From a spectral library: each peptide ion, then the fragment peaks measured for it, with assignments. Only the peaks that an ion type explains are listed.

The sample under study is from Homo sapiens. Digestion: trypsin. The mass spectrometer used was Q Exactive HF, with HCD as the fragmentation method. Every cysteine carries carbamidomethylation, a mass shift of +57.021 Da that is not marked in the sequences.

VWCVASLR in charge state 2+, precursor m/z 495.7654
```text
[133.043,81] <imm C(cam)>
[158.092,81] <y1-17>
[159.092,273] <imm W>
[175.119,496] <y1>
[258.145,58] <VAS internal>
[258.160,228] <a2>
[271.176,44] <y2-17>
[286.155,163] <b2>
[288.202,59] <y2>
[375.235,121] <y3>
[446.186,49] <b3>
[446.272,221] <y4>
[545.340,333] <y5>
[688.346,43] <y6-17>
[705.371,999] <y6>
[891.454,92] <y7>
```
Estimated probability: 99%

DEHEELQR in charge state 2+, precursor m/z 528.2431
```text
[175.119,532] <y1>
[217.082,125] <a2>
[286.151,104] <y2-17>
[303.177,93] <y2>
[364.125,126] <b3-18>
[382.135,206] <b3>
[406.207,999] <y6(2+)>
[416.261,183] <y3>
[461.721,126] <y7-18(2+)>
[511.178,105] <b4>
[519.232,92] <parent-18(2+)>
[545.304,391] <y4>
[640.219,103] <b5>
[674.347,886] <y5>
[811.405,275] <y6>
```
Estimated probability: 99%

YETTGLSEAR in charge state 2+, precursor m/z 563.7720
```text
[131.081,28] <TG-28 internal>
[136.076,999] <imm Y>
[141.066,35] <TG-18 internal>
[158.092,42] <y1-17>
[159.077,42] <TG internal>
[175.108,36] <TT-28 internal>
[175.119,190] <y1>
[183.113,40] <LS-18 internal>
[185.092,108] <TT-18 internal>
[201.124,34] <LS internal>
[203.103,43] <TT internal>
[229.129,30] <y2-17>
[246.156,219] <y2>
[265.118,649] <a2>
[293.113,354] <b2>
[375.198,56] <y3>
[376.149,30] <b3-18>
[394.161,35] <b3>
[462.231,219] <y4>
[575.315,99] <y5>
[632.336,423] <y6>
[733.384,366] <y7>
[816.422,33] <y8-18>
[834.431,784] <y8>
[945.463,66] <y9-18>
[963.474,116] <y9>
```
Estimated probability: 99%

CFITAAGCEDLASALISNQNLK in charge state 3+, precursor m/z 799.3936
```text
[120.081,247] <imm F>
[129.102,221] <y1-18>
[130.086,208] <y1-17>
[133.043,118] <a1>
[147.113,298] <y1>
[157.133,92] <LA-28 internal>
[185.128,77] <LA internal>
[199.180,147] <LI-28 internal>
[201.123,179] <IS internal>
[218.059,79] <GC internal>
[227.175,120] <LI internal>
[229.118,82] <DL internal>
[243.109,70] <NQ internal>
[260.197,138] <y2>
[280.112,324] <a2>
[308.106,382] <b2>
[347.102,84] <GCE internal>
[374.240,167] <y3>
[405.109,92] <CED internal>
[421.190,239] <b3>
[444.183,74] <SNQN internal>
[462.130,211] <GCED internal>
[485.271,69] <y4-17>
[502.297,83] <y4>
[522.238,159] <b4>
[575.265,162] <b5-18>
[593.277,154] <b5>
[599.314,69] <y5-17>
[616.340,260] <y5>
[646.304,68] <b6-18>
[664.314,262] <b6>
[686.345,80] <y6-17>
[703.373,999] <y6>
[816.457,684] <y7>
[881.359,60] <b8>
[929.544,436] <y8>
[1000.579,185] <y9>
[1087.612,367] <y10>
[1107.424,59] <b10-18>
[1125.433,492] <b10>
[1158.648,220] <y11>
```
Estimated probability: 99%

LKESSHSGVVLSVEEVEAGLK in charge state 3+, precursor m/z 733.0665
```text
[129.102,999] <y1-18>
[130.086,311] <y1-17>
[147.113,582] <y1>
[242.150,92] <AGL internal>
[242.187,105] <b2>
[258.108,95] <EAG internal>
[260.197,115] <y2>
[317.218,169] <y3>
[388.255,131] <y4>
[463.242,245] <b9(2+)>
[512.776,316] <b10(2+)>
[517.298,172] <y5>
[569.317,124] <b11(2+)>
[603.826,108] <b12-18(2+)>
[612.831,97] <b12(2+)>
[616.366,170] <y6>
[745.408,264] <y7>
[826.415,120] <b8>
[874.452,514] <y8>
[925.476,241] <b9>
[973.523,265] <y9>
[1024.546,278] <b10>
[1060.554,678] <y10>
[1137.630,89] <b11>
[1173.634,195] <y11>
```
Estimated probability: 99%